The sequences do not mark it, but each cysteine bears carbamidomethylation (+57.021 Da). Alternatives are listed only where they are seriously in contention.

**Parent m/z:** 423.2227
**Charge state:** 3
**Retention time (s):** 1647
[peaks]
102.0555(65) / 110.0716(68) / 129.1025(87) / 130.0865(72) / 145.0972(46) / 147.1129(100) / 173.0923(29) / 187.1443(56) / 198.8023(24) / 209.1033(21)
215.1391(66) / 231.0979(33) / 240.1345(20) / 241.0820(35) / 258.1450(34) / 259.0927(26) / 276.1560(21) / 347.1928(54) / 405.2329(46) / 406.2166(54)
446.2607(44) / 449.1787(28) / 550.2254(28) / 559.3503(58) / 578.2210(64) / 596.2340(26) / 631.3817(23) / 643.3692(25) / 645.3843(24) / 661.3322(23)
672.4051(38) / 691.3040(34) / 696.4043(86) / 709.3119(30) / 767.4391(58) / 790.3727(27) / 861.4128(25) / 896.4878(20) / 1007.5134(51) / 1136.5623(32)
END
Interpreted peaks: 147.1129 = y1 +K, 276.1560 = y2 +E, 347.1928 = y3 +A, 446.2607 = y4 +V, 559.3503 = y5 +L, 696.4043 = y6 +H, 767.4391 = y7 +A, 896.4878 = y8 +E, 709.3119 = b6, 129.1025 = y1-H2O, 130.0865 = y1-NH3, 258.1450 = y2-H2O, 1007.5134 = y9-H2O, 1136.5623 = y10-H2O, 691.3040 = b6-H2O, 215.1391 = a2, 209.1033 = AH internal, 231.0979 = EE-CO internal, 241.0820 = EE-H2O internal, 259.0927 = EE internal, 102.0555 = imm. E, 110.0716 = imm. H
Match: IEEEAHLVAEK, probability 99%
Mods: none | Molecular formula: C55H90N14O20 | Theoretical neutral mass: 1266.6456 Da | Precursor error: +0.5 ppm | Intensity explained: 64% | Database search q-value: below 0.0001 | Measured neutral mass: 1266.646 Da

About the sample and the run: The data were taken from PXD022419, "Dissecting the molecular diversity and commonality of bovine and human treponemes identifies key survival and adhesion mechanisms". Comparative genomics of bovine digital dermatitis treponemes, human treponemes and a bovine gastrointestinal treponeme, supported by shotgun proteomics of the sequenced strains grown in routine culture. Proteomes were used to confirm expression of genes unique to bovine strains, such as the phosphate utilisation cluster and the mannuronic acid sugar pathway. Experimental condition: organism: Treponema phagedenis; material: cell pellet. The digestion used trypsin. Data acquired on Q Exactive.